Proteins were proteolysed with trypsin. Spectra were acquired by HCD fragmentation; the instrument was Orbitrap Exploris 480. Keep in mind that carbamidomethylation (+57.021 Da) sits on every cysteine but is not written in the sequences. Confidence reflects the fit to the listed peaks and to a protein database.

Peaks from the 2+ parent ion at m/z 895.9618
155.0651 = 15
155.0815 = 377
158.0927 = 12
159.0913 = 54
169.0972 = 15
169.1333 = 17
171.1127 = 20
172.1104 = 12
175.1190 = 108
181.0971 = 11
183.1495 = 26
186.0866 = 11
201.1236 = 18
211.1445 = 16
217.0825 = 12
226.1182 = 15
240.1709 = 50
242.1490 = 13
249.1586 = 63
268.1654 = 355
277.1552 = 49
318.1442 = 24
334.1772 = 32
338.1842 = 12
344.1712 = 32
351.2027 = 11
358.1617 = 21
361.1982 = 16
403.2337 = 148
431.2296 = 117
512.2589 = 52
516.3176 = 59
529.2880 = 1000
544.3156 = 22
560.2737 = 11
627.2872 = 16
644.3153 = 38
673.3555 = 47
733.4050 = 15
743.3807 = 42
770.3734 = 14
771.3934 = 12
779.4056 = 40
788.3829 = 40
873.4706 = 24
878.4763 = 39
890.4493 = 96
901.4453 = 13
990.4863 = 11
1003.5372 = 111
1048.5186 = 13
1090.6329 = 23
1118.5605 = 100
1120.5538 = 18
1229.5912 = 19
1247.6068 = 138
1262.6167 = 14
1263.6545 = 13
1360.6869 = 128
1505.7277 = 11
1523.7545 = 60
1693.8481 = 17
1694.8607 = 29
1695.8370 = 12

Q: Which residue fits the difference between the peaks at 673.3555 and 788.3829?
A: The gap equals 115.0274 and corresponds to aspartate (D), which has a residue mass of 115.0269.

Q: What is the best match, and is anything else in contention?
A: PGLYLEDLFVDPAWR, near certain, 99%

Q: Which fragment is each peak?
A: 529.2880: y4+, 155.0815: b2+, 268.1654: b3+, 403.2337: a4+, 1247.6068: y10+, 1360.6869: y11+, 431.2296: b4+, 1003.5372: y8+, 175.1190: y1+, 1118.5605: y9+, 890.4493: y7+, 249.1586: int LY-CO, 1523.7545: y12+, 516.3176: a5+, 159.0913: immonium W, 512.2589: y4-NH3+, 240.1709: a3+, 277.1552: int LY, 673.3555: b6+, 743.3807: y6+, 788.3829: b7+, 644.3153: y5+, 334.1772: int GLY, 344.1712: y2-NH3+, 1694.8607: y14+ isotope, 544.3156: b5+, 358.1617: int LED, 171.1127: int GL, 1229.5912: y10-H2O+, 1693.8481: y14+, 627.2872: y5-NH3+, 361.1982: y2+, 169.0972: int PA, 770.3734: b7-H2O+, 158.0927: y1-NH3+

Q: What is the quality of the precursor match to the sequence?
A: Calc. m/z 895.9592, error +2.9 ppm.

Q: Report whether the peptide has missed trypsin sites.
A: No missed sites.

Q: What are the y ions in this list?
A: y1, y2, y4, y5, y6, y7, y8, y9, y10, y11, y12 and y14.

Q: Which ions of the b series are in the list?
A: b2, b3, b4, b5, b6 and b7.